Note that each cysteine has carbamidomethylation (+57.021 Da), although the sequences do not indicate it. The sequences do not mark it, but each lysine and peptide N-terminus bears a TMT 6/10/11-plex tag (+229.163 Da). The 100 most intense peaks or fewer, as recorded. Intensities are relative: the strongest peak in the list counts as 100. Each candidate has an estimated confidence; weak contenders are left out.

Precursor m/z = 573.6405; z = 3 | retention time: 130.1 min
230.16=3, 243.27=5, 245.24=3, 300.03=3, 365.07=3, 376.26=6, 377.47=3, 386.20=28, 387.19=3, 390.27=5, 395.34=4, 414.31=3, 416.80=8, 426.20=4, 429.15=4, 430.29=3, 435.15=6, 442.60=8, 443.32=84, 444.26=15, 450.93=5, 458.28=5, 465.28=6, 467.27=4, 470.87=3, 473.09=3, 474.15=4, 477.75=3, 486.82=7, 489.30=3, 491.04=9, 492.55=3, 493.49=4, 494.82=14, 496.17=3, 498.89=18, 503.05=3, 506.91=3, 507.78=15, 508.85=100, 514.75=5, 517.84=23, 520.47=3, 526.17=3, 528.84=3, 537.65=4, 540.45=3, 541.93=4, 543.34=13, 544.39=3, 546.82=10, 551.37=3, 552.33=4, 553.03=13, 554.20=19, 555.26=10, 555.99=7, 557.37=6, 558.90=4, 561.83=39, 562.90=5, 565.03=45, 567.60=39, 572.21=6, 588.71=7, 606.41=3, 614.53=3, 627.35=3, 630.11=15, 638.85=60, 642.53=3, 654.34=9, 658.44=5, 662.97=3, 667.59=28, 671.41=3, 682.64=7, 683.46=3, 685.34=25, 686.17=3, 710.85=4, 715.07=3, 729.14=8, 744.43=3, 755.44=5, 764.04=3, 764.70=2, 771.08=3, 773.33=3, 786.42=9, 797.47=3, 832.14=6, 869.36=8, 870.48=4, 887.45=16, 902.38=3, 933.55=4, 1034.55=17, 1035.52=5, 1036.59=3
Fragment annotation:
  508.85 b7-18^2+
  443.32 y4
  638.85 b9^2+
  567.60 precursor-18^3+
  386.20 y3
  667.59 b10^2+
  685.34 y6
  517.84 b7^2+
  554.20 y5-18
  1034.55 b7
  887.45 b6
  630.11 b9-18^2+
  543.34 b3
  786.42 b5
  416.80 y7^2+
  1035.52 b7 isotope
  467.27 y8^2+
  933.55 y8
  686.17 y6 isotope
  387.19 y3 isotope
  544.39 b3 isotope
  414.31 b2
Candidates, best first:
#1 ALEWGTFLEGPNR [almost certain, 99%]
Source protein: E3 ubiquitin-protein ligase (PAPYR_5673, A0ABQ8UGX6); Observed mass: 1717.900 Da

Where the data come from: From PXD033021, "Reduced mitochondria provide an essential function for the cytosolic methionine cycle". Sample origin: Paratrimastix pyriformis. Experimental condition: material: cells; tmt channels: differential centrifugation subcellular fractions (LOPIT). Digestion enzyme: trypsin. Peptides were fragmented with CID and the spectra were recorded on Orbitrap Fusion. Expect fragment mass errors of up to 0.5 m/z.